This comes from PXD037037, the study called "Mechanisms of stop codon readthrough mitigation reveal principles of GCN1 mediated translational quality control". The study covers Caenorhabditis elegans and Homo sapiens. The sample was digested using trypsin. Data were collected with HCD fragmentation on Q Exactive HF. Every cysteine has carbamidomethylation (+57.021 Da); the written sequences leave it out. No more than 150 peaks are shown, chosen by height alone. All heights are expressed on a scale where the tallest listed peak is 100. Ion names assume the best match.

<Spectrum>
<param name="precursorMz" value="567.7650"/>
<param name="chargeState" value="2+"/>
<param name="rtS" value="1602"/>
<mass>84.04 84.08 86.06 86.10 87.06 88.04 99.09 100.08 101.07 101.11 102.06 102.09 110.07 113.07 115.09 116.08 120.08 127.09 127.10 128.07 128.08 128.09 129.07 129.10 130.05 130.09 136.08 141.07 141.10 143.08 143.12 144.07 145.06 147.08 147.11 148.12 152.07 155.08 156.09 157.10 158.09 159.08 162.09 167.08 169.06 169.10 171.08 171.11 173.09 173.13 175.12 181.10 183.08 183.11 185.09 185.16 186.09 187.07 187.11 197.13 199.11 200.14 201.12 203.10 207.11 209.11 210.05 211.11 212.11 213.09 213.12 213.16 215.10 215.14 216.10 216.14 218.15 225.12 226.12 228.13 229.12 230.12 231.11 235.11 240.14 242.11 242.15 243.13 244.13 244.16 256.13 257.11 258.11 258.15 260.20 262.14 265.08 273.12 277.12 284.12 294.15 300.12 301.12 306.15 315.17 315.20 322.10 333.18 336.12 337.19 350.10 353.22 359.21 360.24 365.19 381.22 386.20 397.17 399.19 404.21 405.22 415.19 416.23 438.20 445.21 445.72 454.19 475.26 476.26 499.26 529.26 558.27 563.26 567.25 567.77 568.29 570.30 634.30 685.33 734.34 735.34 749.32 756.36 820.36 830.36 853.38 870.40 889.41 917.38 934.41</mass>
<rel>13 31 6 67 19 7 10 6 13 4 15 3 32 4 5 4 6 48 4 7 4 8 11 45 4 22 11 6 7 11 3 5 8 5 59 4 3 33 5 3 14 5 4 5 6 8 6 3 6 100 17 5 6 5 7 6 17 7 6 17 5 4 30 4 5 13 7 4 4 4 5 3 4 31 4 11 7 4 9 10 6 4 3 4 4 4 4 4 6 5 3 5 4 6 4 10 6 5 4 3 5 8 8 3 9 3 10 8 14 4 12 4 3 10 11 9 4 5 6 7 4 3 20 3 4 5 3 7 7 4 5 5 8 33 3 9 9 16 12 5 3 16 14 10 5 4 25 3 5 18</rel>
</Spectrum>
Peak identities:
m/z 86.10: imm L/I
m/z 87.06: imm N
m/z 88.04: imm D
m/z 158.09: y1-NH3
m/z 173.13: a2
m/z 175.12: y1
m/z 183.11: b2-H2O
m/z 201.12: b2
m/z 242.11: internal-GPS
m/z 315.17: b3
m/z 359.21: y3
m/z 386.20: b4
m/z 399.19: y4-NH3
m/z 416.23: y4
m/z 499.26: y5-CH4SO
m/z 563.26: y5
m/z 567.77: prec(2+)
m/z 570.30: y6-CH4SO
m/z 634.30: y6
m/z 685.33: y7-CH4SO
m/z 749.32: y7
m/z 756.36: y8-CH4SO
m/z 820.36: y8
m/z 870.40: y9-CH4SO
m/z 917.38: y9-NH3
m/z 934.41: y9
Proposed peptides:
- SLNADAM(+15.99)GPSR (confidence 99%)
Formula: C44H75N15O18S; Theoretical neutral mass: 1133.5135 Da; Mass error: +1.7 ppm; From protein: Endonuclease G, mitochondrial (cps-6, Q95NM6); Protein positions: 55-65; Measured neutral mass: 1133.515 Da; Order not fixed by the main ion series: S1-L2, P9-S10